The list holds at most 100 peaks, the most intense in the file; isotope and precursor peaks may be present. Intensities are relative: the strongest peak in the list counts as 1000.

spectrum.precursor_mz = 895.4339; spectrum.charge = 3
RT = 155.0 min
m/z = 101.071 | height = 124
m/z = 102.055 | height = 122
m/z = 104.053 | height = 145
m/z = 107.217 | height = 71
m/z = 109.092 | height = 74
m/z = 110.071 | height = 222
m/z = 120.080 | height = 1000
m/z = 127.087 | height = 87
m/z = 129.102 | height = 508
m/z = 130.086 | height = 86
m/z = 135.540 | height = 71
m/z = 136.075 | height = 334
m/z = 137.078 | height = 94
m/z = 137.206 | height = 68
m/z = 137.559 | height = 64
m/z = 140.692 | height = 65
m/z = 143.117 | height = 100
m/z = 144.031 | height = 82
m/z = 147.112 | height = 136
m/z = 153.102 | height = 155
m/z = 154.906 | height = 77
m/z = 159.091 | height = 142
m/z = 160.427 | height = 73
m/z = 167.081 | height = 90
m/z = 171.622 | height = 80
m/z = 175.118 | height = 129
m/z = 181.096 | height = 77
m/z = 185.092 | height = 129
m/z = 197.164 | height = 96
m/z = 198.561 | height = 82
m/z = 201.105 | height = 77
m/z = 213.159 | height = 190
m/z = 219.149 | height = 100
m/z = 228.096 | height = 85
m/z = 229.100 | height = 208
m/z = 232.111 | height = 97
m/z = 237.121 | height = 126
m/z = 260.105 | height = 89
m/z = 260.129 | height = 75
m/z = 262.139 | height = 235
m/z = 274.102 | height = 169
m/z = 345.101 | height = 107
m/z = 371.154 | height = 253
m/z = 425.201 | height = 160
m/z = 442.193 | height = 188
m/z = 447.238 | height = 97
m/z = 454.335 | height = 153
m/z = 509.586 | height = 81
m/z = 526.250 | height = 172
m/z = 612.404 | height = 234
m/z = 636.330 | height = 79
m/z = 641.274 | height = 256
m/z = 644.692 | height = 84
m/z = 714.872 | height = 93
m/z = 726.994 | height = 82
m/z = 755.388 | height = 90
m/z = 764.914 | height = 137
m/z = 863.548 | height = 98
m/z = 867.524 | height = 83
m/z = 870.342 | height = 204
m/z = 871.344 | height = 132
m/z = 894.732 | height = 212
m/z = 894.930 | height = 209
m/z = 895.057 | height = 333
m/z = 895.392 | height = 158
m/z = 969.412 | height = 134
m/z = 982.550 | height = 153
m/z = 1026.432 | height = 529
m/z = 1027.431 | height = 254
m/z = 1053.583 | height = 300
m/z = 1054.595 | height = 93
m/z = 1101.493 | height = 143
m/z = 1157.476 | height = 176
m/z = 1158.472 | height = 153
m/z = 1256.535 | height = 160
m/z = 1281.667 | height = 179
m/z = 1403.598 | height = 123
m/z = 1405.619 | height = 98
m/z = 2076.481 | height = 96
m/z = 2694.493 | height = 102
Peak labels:
mz,ion
147.11,y_1
262.14,y_2
425.20,y_3
526.25,y_4
641.27,y_5
870.34,y_7
969.41,y_8
1026.43,y_9
1157.48,y_10
1256.54,y_11
1403.60,y_12
454.34,b_4
612.40,b_6
867.52,b_9
982.55,b_10
1053.58,b_11
1281.67,b_13
714.87,b_14(2+)
129.10,y_1-H2O
130.09,y_1-NH3
167.08,internal PS-H2O
185.09,internal PS
201.11,internal PM-CO
213.16,internal VI
229.10,internal PM
274.10,internal SAD
345.10,internal NN[Deamidated]D
371.15,internal PSAD
442.19,internal PSADA
104.05,immonium M
120.08,immonium F
136.08,immonium Y
137.08,immonium Y 13C
871.34,y_7 13C
1027.43,y_9 13C
1054.60,b_11 13C
1158.47,y_10 13C
Assignment: KVIISAPSADAPMFVMGVNN[Deamidated]DTYDK
Probability: 0.70
Not ruled out: KVIISAPSADAPMFVMGVN[Deamidated]NDTYDK [0.30]
Precursor neutral mass: 2683.280 Da

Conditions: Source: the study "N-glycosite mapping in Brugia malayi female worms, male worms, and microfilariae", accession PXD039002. This sample is of Brugia malayi origin. Sample conditions: material: whole worms; time: adult male; treatment: PNGase F deglycosylation in 18O water; extract: total tryptic peptides (no enrichment). Proteolysis: trypsin. Which instrument? Q Exactive.